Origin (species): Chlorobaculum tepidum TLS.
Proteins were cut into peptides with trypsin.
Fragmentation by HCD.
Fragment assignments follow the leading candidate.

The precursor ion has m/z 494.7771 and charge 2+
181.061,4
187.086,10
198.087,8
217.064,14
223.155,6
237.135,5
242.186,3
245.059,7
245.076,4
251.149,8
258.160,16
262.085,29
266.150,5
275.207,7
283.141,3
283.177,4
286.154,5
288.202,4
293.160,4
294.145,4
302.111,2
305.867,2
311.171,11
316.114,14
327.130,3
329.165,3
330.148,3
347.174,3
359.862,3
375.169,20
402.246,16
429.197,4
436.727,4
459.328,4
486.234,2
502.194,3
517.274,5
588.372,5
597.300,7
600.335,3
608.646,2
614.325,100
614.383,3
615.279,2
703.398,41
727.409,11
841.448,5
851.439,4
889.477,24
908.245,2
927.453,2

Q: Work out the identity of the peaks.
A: 258.160 (a2), 275.207 (y2), 286.154 (b2), 316.114 (DEA internal), 429.197 (DEAL internal), 436.727 (y7-NH3(2+)), 459.328 (y4), 502.194 (WDEA internal), 588.372 (y5), 703.398 (y6), 889.477 (y7)

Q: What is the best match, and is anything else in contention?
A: VWDEALKK (0.99)
Likely also present: M[Oxidation]NIPDNLR (2+), giving 262.085 (b2), 288.202 (y2), 375.169 (b3), 402.246 (y3), 517.274 (y4), 614.325 (y5), 727.409 (y6), 841.448 (y7)